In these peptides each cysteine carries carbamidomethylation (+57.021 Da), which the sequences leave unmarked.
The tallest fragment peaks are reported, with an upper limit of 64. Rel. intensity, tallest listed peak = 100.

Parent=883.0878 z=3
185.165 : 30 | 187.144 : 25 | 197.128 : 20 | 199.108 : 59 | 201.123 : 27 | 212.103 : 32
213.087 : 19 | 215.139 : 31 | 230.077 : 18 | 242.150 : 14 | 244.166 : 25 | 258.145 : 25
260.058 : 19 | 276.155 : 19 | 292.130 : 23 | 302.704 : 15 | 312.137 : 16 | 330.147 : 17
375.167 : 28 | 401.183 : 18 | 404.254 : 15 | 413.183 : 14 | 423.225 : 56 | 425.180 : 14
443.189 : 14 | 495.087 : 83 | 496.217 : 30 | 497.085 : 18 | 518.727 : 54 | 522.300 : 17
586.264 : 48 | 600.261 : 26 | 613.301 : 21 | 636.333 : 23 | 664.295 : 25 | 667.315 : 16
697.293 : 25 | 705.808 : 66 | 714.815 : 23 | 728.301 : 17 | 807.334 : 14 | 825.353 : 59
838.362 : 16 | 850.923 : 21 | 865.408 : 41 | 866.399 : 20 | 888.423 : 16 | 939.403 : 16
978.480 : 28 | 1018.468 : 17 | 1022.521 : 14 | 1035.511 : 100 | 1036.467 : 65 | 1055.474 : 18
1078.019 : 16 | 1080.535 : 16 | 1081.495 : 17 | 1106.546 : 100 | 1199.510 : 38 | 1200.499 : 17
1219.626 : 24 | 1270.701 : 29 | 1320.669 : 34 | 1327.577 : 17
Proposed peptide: PTMAATHDPNYQTLAGLNDNVFEK
Conf.: high, 90%
PTMs: none
Molecular formula: C115H175N31O39S
Precursor mass error: +1.2 ppm
Bonds covered: 16 of 23
Residues whose order the peaks leave open: P1-T2, A5-D8, P9-N10, N18-D19, E23-K24
Fragment matches:
185.165 : 30 "n/a" | 187.144 : 25 "int(TL-CO)" | 197.128 : 20 "int(TL-H2O)" | 199.108 : 59 "b2" | 201.123 : 27 "n/a" | 212.103 : 32 "int(PN)"
213.087 : 19 "int(DP)" | 215.139 : 31 "int(TL)" | 230.077 : 18 "int(ND)" | 242.150 : 14 "int(LAG)" | 244.166 : 25 "n/a" | 258.145 : 25 "y2-H2O"
260.058 : 19 "n/a" | 276.155 : 19 "y2" | 292.130 : 23 "int(YQ)" | 302.704 : 15 "n/a" | 312.137 : 16 "b3-H2O" | 330.147 : 17 "b3"
375.167 : 28 "int(PNY)" | 401.183 : 18 "b4" | 404.254 : 15 "n/a" | 413.183 : 14 "b8^2" | 423.225 : 56 "y3" | 425.180 : 14 "int(ATHD)"
443.189 : 14 "int(NDNV)" | 495.087 : 83 "n/a" | 496.217 : 30 "n/a" | 497.085 : 18 "n/a" | 518.727 : 54 "b10^2" | 522.300 : 17 "y4"
586.264 : 48 "n/a" | 600.261 : 26 "b11^2" | 613.301 : 21 "n/a" | 636.333 : 23 "y5" | 664.295 : 25 "b12^2" | 667.315 : 16 "n/a"
697.293 : 25 "n/a" | 705.808 : 66 "b13-H2O^2" | 714.815 : 23 "b13^2" | 728.301 : 17 "n/a" | 807.334 : 14 "b8-H2O" | 825.353 : 59 "b8"
838.362 : 16 "n/a" | 850.923 : 21 "n/a" | 865.408 : 41 "y7" | 866.399 : 20 "n/a" | 888.423 : 16 "n/a" | 939.403 : 16 "n/a"
978.480 : 28 "y8" | 1018.468 : 17 "y9-NH3" | 1022.521 : 14 "n/a" | 1035.511 : 100 "y9" | 1036.467 : 65 "b10" | 1055.474 : 18 "n/a"
1078.019 : 16 "n/a" | 1080.535 : 16 "n/a" | 1081.495 : 17 "n/a" | 1106.546 : 100 "y10" | 1199.510 : 38 "b11" | 1200.499 : 17 "n/a"
1219.626 : 24 "y11" | 1270.701 : 29 "n/a" | 1320.669 : 34 "y12" | 1327.577 : 17 "b12"

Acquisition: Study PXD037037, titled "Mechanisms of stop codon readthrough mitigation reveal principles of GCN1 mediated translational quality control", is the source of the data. Organisms in this study: Caenorhabditis elegans and Homo sapiens. Digest: trypsin. Spectra were acquired by HCD fragmentation; the instrument was Q Exactive HF.